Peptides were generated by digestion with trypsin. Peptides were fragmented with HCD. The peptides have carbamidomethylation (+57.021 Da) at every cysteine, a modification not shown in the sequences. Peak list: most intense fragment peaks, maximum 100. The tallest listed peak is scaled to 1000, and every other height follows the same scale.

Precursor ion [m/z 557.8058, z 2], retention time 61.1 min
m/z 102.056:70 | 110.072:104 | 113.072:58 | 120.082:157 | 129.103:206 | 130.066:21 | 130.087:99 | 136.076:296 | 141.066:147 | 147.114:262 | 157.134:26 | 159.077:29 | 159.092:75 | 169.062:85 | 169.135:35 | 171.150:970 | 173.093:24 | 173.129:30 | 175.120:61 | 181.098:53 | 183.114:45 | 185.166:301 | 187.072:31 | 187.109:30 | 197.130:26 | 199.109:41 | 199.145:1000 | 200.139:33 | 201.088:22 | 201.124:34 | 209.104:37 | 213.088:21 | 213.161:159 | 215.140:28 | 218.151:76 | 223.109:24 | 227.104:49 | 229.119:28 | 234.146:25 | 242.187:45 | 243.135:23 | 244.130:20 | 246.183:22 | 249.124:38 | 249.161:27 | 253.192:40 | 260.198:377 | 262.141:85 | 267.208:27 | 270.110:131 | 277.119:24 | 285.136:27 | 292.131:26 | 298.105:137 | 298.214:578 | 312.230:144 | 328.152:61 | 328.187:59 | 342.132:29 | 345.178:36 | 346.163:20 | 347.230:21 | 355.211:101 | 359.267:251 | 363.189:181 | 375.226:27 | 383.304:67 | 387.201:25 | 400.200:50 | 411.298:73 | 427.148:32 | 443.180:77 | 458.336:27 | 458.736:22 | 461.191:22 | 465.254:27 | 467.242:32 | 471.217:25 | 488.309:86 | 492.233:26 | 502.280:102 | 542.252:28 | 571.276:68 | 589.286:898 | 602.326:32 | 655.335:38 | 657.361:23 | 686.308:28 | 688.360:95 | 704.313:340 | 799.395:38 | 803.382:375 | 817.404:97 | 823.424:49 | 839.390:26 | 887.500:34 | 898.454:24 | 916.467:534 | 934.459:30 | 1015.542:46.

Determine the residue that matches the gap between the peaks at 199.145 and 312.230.
That is a gap of 113.085, so it matches leucine or isoleucine (L/I) (residue mass 113.084).

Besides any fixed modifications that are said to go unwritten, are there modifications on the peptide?
Yes, the peptide has deamidation on N9.

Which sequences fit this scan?
VVIVDPETN(deam)K 0.99

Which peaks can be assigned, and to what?
147.11  y_1
262.14  y_2
363.19  y_3
492.23  y_4
589.29  y_5
704.31  y_6
803.38  y_7
916.47  y_8
458.74  y_8(2+)
1015.54  y_9
199.15  b_2
312.23  b_3
411.30  b_4
129.10  y_1-H2O
130.09  y_1-NH3
244.13  y_2-H2O
345.18  y_3-H2O
346.16  y_3-NH3
571.28  y_5-H2O
686.31  y_6-H2O
898.45  y_8-H2O
171.15  a_2
383.30  a_4
185.17  int VI-CO
199.11  int PE-CO
213.09  int DP
213.16  int VI
227.10  int PE
328.15  int PET
328.19  int IVD
342.13  int DPE
443.18  int DPET
102.06  imm. E